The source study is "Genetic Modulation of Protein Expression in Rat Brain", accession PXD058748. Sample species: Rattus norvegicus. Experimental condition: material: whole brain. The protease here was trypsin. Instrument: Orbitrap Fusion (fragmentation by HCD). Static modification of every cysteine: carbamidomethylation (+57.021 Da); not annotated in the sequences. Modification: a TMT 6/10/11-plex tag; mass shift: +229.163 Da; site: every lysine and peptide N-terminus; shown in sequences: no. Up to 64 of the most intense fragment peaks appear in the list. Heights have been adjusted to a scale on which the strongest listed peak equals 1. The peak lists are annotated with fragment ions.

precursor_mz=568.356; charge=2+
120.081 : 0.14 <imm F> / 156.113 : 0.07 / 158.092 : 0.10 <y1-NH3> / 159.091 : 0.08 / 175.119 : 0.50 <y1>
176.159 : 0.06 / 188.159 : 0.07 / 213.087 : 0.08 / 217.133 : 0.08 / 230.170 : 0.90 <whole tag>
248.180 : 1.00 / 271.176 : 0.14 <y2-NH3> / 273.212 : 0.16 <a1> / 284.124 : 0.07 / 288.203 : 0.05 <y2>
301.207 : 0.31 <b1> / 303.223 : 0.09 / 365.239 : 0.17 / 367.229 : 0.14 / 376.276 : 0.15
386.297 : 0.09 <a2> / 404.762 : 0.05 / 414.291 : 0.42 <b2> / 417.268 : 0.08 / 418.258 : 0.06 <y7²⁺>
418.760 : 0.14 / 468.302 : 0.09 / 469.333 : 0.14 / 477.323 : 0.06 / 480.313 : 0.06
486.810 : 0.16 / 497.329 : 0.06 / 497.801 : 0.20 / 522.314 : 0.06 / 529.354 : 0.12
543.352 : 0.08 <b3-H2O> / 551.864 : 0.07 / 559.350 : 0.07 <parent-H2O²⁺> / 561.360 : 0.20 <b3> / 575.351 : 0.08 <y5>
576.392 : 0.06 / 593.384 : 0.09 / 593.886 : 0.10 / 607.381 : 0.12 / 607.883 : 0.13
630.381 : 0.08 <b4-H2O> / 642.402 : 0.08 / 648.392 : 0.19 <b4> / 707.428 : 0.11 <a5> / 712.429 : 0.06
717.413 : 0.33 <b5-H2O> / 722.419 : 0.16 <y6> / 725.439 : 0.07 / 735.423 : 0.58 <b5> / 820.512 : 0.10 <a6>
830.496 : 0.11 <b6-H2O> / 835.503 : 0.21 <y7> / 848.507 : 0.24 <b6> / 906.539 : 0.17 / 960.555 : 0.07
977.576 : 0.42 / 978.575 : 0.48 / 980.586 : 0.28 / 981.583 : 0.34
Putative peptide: ALFSSLLR 0.99
Chemical formula: C50[13C]4H91N12[15N]O13; Intensity explained: 48%; Bonds covered: 7 of 7; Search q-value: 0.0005; Protein: Mitochondrial potassium channel ATP-binding subunit (Abcb8, Q5RKI8); Species: Rattus norvegicus; Neutral mass: 1134.697 Da